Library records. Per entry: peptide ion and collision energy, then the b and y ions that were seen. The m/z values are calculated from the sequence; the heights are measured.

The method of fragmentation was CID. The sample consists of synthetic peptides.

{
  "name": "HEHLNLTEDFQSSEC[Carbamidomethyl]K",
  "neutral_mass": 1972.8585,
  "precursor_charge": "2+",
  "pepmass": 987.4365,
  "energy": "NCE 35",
  "msms": [[307.143, 128, "y2"], [436.186, 71, "y3"], [487.738, 29, "b8²⁺"], [500.706, 57, "y8²⁺"], [517.252, 143, "b4"], [523.218, 128, "y4"], [545.252, 57, "b9²⁺"], [610.250, 285, "y5"], [615.751, 57, "y10²⁺"], [631.295, 157, "b5"], [682.815, 43, "b11²⁺"], [726.331, 71, "b12²⁺"], [738.309, 128, "y6"], [744.379, 357, "b6"], [785.856, 43, "y13²⁺"], [834.368, 29, "b14²⁺"], [845.426, 285, "b7"], [854.386, 999, "y14²⁺"], [885.377, 913, "y7"], [914.384, 257, "b15²⁺"], [918.907, 100, "y15²⁺"], [974.469, 228, "b8"], [1000.404, 357, "y8"], [1089.496, 642, "b9"], [1129.447, 300, "y9"], [1230.494, 771, "y10"], [1236.564, 185, "b10"], [1343.578, 328, "y11"], [1364.623, 314, "b11"], [1451.655, 86, "b12"], [1457.621, 714, "y12"], [1570.705, 371, "y13"], [1667.730, 200, "b14"], [1707.764, 400, "y14"]]
}

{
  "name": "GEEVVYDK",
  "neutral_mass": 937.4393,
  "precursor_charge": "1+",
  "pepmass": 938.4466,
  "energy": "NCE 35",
  "msms": [[316.114, 200, "b3"], [415.182, 460, "b4"], [425.203, 999, "y3"], [514.251, 490, "b5"], [524.271, 809, "y4"], [623.340, 659, "y5"], [677.314, 360, "b6"], [752.383, 789, "y6"], [792.341, 420, "b7"], [881.425, 30, "y7"]]
}

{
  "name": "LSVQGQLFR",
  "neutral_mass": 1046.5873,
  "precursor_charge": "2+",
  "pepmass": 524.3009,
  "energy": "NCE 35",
  "msms": [[175.119, 139, "y1"], [201.123, 93, "b2"], [282.169, 302, "y4²⁺"], [300.192, 46, "b3"], [322.187, 256, "y2"], [374.709, 93, "y6²⁺"], [424.243, 511, "y7²⁺"], [428.250, 186, "b4"], [435.271, 256, "y3"], [467.759, 139, "y8²⁺"], [485.272, 70, "b5"], [563.330, 139, "y4"], [613.330, 46, "b6"], [620.352, 999, "y5"], [726.414, 46, "b7"], [748.410, 999, "y6"], [847.478, 186, "y7"], [873.483, 70, "b8"], [934.510, 116, "y8"]]
}

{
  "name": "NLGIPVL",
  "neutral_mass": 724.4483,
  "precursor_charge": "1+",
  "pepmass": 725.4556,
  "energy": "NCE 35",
  "msms": [[228.134, 90, "b2"], [285.156, 250, "b3"], [328.223, 999, "y3"], [398.240, 400, "b4"], [441.307, 20, "y4"], [495.293, 20, "b5"], [498.329, 40, "y5"], [594.361, 190, "b6"], [611.413, 10, "y6"]]
}

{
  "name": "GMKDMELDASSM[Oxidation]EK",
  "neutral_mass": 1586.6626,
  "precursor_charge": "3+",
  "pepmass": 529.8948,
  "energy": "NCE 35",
  "msms": [[189.069, 24, "b2"], [255.615, 24, "y4²⁺"], [276.155, 59, "y2"], [282.119, 12, "b5²⁺"], [299.131, 83, "y5²⁺"], [317.164, 36, "b3"], [334.650, 178, "y6²⁺"], [346.641, 59, "b6²⁺"], [392.163, 202, "y7²⁺"], [403.183, 321, "b7²⁺"], [423.191, 143, "y3"], [432.191, 24, "b4"], [448.705, 178, "y8²⁺"], [460.696, 488, "b8²⁺"], [496.215, 999, "b9²⁺"], [510.223, 583, "y4"], [513.226, 83, "y9²⁺"], [539.731, 155, "b10²⁺"], [563.232, 71, "b5"], [578.747, 59, "y10²⁺"], [583.247, 95, "b11²⁺"], [597.255, 975, "y5"], [636.260, 36, "y11²⁺"], [656.765, 119, "b12²⁺"], [668.292, 452, "y6"], [692.274, 416, "b6"], [700.308, 202, "y12²⁺"], [721.286, 119, "b13²⁺"], [765.828, 262, "y13²⁺"], [783.319, 416, "y7"], [805.358, 250, "b7"], [896.403, 24, "y8"], [920.385, 143, "b8"], [991.422, 24, "b9"]]
}